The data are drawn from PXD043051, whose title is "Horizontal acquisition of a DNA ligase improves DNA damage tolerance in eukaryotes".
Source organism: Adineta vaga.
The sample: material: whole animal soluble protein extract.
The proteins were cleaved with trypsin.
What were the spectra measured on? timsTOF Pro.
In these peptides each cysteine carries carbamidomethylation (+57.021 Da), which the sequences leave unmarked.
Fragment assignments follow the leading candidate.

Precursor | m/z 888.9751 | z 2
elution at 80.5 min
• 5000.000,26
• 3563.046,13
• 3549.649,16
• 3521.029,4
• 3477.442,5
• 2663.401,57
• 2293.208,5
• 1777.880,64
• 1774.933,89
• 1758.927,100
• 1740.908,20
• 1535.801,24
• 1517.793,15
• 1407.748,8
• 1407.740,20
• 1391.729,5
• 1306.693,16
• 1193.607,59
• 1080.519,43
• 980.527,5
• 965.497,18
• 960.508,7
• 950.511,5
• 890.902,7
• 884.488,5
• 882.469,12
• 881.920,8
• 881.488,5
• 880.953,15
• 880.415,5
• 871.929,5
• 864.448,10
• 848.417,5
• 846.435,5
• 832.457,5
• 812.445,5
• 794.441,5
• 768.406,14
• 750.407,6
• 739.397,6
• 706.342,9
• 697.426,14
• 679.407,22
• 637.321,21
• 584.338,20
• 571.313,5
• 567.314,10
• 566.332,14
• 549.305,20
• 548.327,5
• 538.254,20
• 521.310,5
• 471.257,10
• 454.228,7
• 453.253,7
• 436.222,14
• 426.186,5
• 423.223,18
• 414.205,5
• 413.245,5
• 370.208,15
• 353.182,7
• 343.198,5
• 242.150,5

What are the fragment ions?
423.223 is y3 +FEK, 538.254 is y4 +D, 637.321 is y5 +V, 750.407 is y6 +I, 864.448 is y7 +N, 965.497 is y8 +T, 1080.519 is y9 +D, 1193.607 is y10 +L, 1306.693 is y11 +L, 1407.740 is y12 +T, 1535.801 is y13 +Q, 768.406 is y13 2+, 242.150 is b2 +QL, 370.208 is b3 +Q, 471.257 is b4 +T, 584.338 is b5 +L, 697.426 is b6 +L, 812.445 is b7 +D, 846.435 is y7-H2O, 1517.793 is y13-H2O, 353.182 is b3-NH3, 453.253 is b4-H2O, 454.228 is b4-NH3, 566.332 is b5-H2O, 567.314 is b5-NH3, 679.407 is b6-H2O, 794.441 is b7-H2O, 343.198 is internal LQT

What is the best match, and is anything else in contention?
QLQTLLDTNIVDFEK (0.99)

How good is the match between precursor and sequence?
The error is +2.9 ppm relative to the theoretical m/z of 888.9725.